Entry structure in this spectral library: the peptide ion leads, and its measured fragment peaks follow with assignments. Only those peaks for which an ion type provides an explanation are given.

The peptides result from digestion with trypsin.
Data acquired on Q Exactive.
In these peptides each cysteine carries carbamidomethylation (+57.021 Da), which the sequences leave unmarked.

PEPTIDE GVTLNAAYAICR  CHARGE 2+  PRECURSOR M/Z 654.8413
129.103 58 a2
136.076 17 imm(Y)
157.097 31 b2
158.092 3 y1-NH3
175.120 25 y1
185.129 4 internal-AI
186.089 5 internal-NA
187.144 37 internal-TL-CO
201.123 3 internal-VT
215.139 7 internal-TL
228.134 4 internal-LN
240.135 34 b3-H2O
257.124 4 internal-NAA
258.145 30 b3
306.145 4 internal-AAY
318.123 8 y2-NH3
329.182 4 internal-TLN
335.148 7 y2
431.205 6 y3-NH3
448.237 6 y3
519.271 26 y4
682.336 39 y5
753.373 73 y6
824.408 55 y7
921.433 6 y8-NH3
938.451 100 y8
1051.528 17 y9
1152.580 8 y10
Chance of being right: 99%

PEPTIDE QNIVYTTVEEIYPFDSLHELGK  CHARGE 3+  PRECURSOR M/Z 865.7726
185.165 3 internal-IV-CO
187.108 2 y2-NH3
201.124 6 internal-TV
204.135 5 y2
213.160 5 internal-IV
225.099 6 b2-H2O
226.082 8 b2-NH3
229.119 9 internal-VE
241.082 2 internal-EE-H2O
243.109 9 b2
259.093 4 internal-EE
267.109 2 internal-HE
300.156 2 internal-ELG
317.219 2 y3
338.183 2 b3-H2O
339.168 14 b3-NH3
356.193 11 b3
358.162 3 internal-VEE
360.156 3 internal-PFD
372.179 2 internal-EEI
380.194 2 internal-LHE
428.249 2 y4-H2O
437.250 5 b4-H2O
438.236 6 b4-NH3
455.263 2 b4
459.212 2 internal-TVEE
583.320 13 y5
618.326 2 b5
697.329 8 internal-PFDSLH
783.438 12 y7
802.410 5 b7-H2O
820.417 3 b7
898.468 12 y8
901.475 3 b8-H2O
1030.521 9 b9-H2O
1045.531 11 y9
1048.523 2 b9
1124.570 6 y10-H2O
1142.587 100 y10
1159.564 18 b10-H2O
1287.641 2 y11-H2O
1305.653 48 y11
1676.818 3 y14
Chance of being right: 99%